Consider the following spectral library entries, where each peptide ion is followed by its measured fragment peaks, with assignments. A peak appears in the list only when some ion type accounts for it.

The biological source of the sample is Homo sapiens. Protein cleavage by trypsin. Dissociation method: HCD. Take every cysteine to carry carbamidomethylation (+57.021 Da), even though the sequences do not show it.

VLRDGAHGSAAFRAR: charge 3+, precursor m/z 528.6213
110.07 = 61% [imm(H)],
112.09 = 13% [imm(R-NH3)],
120.08 = 21% [imm(F)],
157.11 = 16% [y1-H2O],
175.12 = 100% [y1],
185.16 = 47% [a2],
191.12 = 18% [int AF-CO],
219.11 = 20% [int AF],
246.16 = 11% [y2],
369.26 = 44% [b3],
403.72 = 16% [b8 2+],
418.23 = 14% [y8 2+],
447.23 = 13% [b9 2+],
484.29 = 71% [b4],
522.95 = 13% [parent-NH3 3+],
532.29 = 16% [y4-NH3],
549.33 = 20% [y4],
550.79 = 52% [y11 2+],
603.34 = 19% [y5-NH3],
608.31 = 17% [y12 2+],
608.81 = 20% [y12 2+ 13C],
612.35 = 70% [b6],
749.41 = 24% [b7],
818.43 = 23% [y8-NH3],
835.45 = 24% [y8]
Match confidence: 99%

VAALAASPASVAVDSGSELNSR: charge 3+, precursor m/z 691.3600
143.12 = 30% [a2],
159.11 = 21% [int SV-CO],
171.11 = 47% [b2],
175.12 = 19% [y1],
185.13 = 51% [int AL],
187.11 = 15% [int SV],
200.14 = 27% [int LN-CO],
228.13 = 29% [int LN],
242.15 = 52% [b3],
327.20 = 19% [int AALA],
355.23 = 14% [b4],
376.19 = 14% [y3],
489.28 = 25% [y4],
497.31 = 15% [b6],
618.32 = 16% [y5],
705.35 = 28% [y6],
762.37 = 54% [y7],
821.45 = 22% [b10-H2O],
849.40 = 80% [y8],
964.43 = 100% [y9],
1063.50 = 46% [y10],
1134.54 = 34% [y11]
Match confidence: 99%

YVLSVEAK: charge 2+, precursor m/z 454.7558
129.10 = 3% [y1-H2O],
136.08 = 37% [imm(Y)],
147.11 = 2% [y1],
218.15 = 8% [y2],
235.14 = 74% [a2],
263.14 = 36% [b2],
347.19 = 2% [y3],
446.26 = 5% [y4],
533.29 = 19% [y5],
646.38 = 100% [y6],
745.45 = 10% [y7]
Match confidence: 99%

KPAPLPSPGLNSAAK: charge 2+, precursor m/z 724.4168
129.10 = 100% [y1-H2O],
130.09 = 25% [y1-NH3],
141.10 = 18% [int PA-CO],
147.11 = 29% [y1],
155.08 = 8% [int PG],
169.10 = 29% [int PA],
183.15 = 31% [int PL-CO],
185.09 = 14% [int PS],
200.14 = 8% [y2-H2O],
209.13 = 11% [b2-NH3],
211.14 = 20% [int PL],
218.15 = 25% [y2],
226.16 = 27% [b2],
266.15 = 13% [int PAP],
279.18 = 59% [b3-H2O],
297.19 = 36% [b3],
376.22 = 8% [y4],
382.21 = 14% [int PGLN],
471.26 = 15% [y10 2+],
490.26 = 9% [y5],
507.33 = 17% [b5],
757.42 = 56% [y8],
844.46 = 10% [y9],
941.51 = 85% [y10],
1151.64 = 34% [y12],
1222.68 = 11% [y13]
Match confidence: 99%

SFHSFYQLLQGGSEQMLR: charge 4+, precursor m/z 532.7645
120.08 = 27% [imm(F)],
136.08 = 51% [imm(Y)],
175.12 = 56% [y1],
242.15 = 26% [int QL],
288.21 = 50% [y2],
372.17 = 18% [b3],
419.25 = 92% [y3],
449.20 = 17% [b7 2+],
459.20 = 14% [b4],
494.24 = 46% [y9-H2O 2+],
505.74 = 17% [b8 2+],
530.28 = 32% [y4-NH3],
547.31 = 100% [y4],
588.26 = 32% [b5-H2O],
606.27 = 24% [b5],
676.35 = 24% [y5],
763.37 = 13% [y6],
769.33 = 28% [b6],
820.40 = 12% [y7],
859.41 = 19% [y8-H2O],
860.40 = 15% [y8-NH3],
877.43 = 54% [y8],
897.39 = 60% [b7],
988.46 = 14% [y9-NH3],
1005.49 = 12% [y9],
1010.48 = 52% [b8]
Match confidence: 99%